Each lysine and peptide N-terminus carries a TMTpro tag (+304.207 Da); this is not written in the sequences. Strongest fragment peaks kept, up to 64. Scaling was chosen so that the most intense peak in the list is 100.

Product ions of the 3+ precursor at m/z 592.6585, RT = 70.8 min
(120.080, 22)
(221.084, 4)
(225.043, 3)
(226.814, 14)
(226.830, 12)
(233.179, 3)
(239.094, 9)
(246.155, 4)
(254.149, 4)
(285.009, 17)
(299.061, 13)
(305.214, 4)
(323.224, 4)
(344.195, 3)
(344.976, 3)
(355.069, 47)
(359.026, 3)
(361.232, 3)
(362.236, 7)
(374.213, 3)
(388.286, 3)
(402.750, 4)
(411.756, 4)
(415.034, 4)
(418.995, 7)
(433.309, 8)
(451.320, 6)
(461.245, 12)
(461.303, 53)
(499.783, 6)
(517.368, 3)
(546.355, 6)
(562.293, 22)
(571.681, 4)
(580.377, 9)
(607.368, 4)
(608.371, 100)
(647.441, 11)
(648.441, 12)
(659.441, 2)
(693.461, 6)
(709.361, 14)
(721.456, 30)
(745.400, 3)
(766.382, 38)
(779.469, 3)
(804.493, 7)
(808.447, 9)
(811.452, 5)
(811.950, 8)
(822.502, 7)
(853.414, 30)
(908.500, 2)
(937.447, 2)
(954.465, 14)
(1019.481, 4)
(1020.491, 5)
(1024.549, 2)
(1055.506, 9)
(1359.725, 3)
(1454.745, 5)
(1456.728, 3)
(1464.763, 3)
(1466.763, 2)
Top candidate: GVFITTSGFTSQAR (firm, 99%)
Modifications: only the fixed ones | Mass error: -0.1 ppm | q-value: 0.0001 | Measured neutral mass: 1774.954 Da | Residues whose order the peaks leave open: A13-R14
Assignments: 120.080 F immonium | 246.155 y_2 | 305.214 whole tag | 362.236 b_1 | 374.213 y_3 | 433.309 a_2 | 461.245 y_4 | 461.303 b_2 | 562.293 y_5 | 580.377 a_3 | 608.371 b_3 | 693.461 a_4 | 709.361 y_6 | 721.456 b_4 | 766.382 y_7 | 804.493 b_5-H2O | 822.502 b_5 | 853.414 y_8 | 954.465 y_9 | 1055.506 y_10

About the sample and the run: Peptides were produced with trypsin as the protease. Mass spectrometer used: Orbitrap Fusion Lumos.